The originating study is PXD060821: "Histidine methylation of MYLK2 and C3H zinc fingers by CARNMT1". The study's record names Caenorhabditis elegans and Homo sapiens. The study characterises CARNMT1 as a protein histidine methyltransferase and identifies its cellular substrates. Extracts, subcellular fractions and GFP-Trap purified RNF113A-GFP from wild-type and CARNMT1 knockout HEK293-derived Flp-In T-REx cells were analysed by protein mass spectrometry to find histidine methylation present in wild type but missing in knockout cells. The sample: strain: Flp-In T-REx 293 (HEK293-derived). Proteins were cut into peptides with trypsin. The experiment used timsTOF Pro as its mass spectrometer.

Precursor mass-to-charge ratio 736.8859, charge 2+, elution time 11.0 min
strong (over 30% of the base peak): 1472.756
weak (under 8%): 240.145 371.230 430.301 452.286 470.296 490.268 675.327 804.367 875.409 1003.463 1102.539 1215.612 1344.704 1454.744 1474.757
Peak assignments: b3 = 371.230 | b4-H2O = 452.286 | b4 = 470.296 | y7 = 675.327 | y8 = 804.367 | y9 = 875.409 | y10 = 1003.463 | y11 = 1102.539 | y12 = 1215.612 | prec = 1472.756
Sequence: Q(deam)KIVQAEGEAEAAK (confidence 0.85)
PTMs: deamidation on Q1; Molecular formula: C62H105N17O24; Precursor mass error: +3.7 ppm; Intensity explained: 88%; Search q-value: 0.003; From protein: Prohibitin-2 (PHB2, Q99623); Organism: Homo sapiens; Measured neutral mass: 1471.757 Da